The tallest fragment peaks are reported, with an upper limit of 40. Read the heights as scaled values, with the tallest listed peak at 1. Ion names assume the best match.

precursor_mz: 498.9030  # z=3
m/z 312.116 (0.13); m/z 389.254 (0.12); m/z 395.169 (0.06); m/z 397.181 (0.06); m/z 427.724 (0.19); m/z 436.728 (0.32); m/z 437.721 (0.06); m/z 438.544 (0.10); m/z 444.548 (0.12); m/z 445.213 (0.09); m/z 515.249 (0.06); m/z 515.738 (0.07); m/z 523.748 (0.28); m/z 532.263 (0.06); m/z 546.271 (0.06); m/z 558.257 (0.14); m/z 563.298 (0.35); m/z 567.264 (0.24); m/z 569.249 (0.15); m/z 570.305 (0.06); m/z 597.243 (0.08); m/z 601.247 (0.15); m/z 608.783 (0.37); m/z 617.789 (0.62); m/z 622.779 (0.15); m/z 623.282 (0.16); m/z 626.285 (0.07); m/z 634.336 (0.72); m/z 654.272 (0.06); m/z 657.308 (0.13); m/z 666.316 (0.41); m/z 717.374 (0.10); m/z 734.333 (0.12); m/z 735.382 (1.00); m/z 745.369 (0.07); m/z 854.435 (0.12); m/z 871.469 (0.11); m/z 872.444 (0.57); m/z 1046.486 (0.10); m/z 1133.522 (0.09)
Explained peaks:
312.116,int C(pam)H
389.254,y3+
427.724,y7-H2O++
436.728,y7++
444.548,y11+++
523.748,y8++
546.271,y4-NH3+
558.257,y9-H2O++
563.298,y4+
567.264,y9++
597.243,int PTSC(pam)H
608.783,y10-H2O++
617.789,y10++
634.336,y5+
657.308,y11-H2O++
666.316,y11++
717.374,y6-H2O+
735.382,y6+
854.435,y7-H2O+
872.444,y7+
1046.486,y8+
1133.522,y9+
Likeliest peptide: YPTSC(pam)HTAC(pam)TLR
Confidence in the match: 99%
Lower-ranked matches: none in contention
Mods: propionamide on C5 and propionamide on C9
Chemical formula: C62H99N19O20S2
Error: +7.8 ppm
Intensity explained: 79%
Bond coverage: 9 of 11
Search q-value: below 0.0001
Protein: Lactadherin (MFGE8, Q08431)
Precursor neutral mass: 1493.687 Da
Cleavage: one end was not made by the enzyme
Residues whose order the peaks leave open: T10-R12

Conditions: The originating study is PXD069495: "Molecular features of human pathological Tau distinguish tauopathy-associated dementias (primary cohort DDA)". Sample: Homo sapiens. Sample details: material: cerebral cortex; clinical group: Alzheimer disease; extract: sarkosyl-insoluble fraction. Enzyme: trypsin. The peptides were measured on timsTOF Pro.